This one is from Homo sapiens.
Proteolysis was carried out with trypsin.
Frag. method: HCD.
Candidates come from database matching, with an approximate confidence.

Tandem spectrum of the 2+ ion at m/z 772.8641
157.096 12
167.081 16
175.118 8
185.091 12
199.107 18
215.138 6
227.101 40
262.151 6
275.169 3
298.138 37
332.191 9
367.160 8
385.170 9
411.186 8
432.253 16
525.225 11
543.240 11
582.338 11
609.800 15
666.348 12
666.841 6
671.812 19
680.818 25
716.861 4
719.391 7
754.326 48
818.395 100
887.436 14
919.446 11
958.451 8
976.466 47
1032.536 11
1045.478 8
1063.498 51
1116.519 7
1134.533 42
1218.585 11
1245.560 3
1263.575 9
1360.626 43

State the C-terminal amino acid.
R (arginine).

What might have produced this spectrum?
1. (+42.01)-AAPEASGTPSSDAVSR: very high

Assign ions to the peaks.
* 175.118 = y1
* 262.151 = y2
* 432.253 = y4
* 818.395 = y8
* 919.446 = y9
* 976.466 = y10
* 1063.498 = y11
* 1134.533 = y12
* 1263.575 = y13
* 1360.626 = y14
* 680.818 = y14(2+)
* 185.091 = b2
* 411.186 = b4
* 958.451 = y10-H2O
* 1045.478 = y11-H2O
* 1116.519 = y12-H2O
* 1245.560 = y13-H2O
* 671.812 = y14-H2O(2+)
* 167.081 = b2-H2O
* 157.096 = a2
* 199.107 = internal-TP
* 227.101 = internal-PE
* 298.138 = internal-APE
* 385.170 = internal-PEAS
* 543.240 = internal-PEASGT

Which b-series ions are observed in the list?
b2 and b4.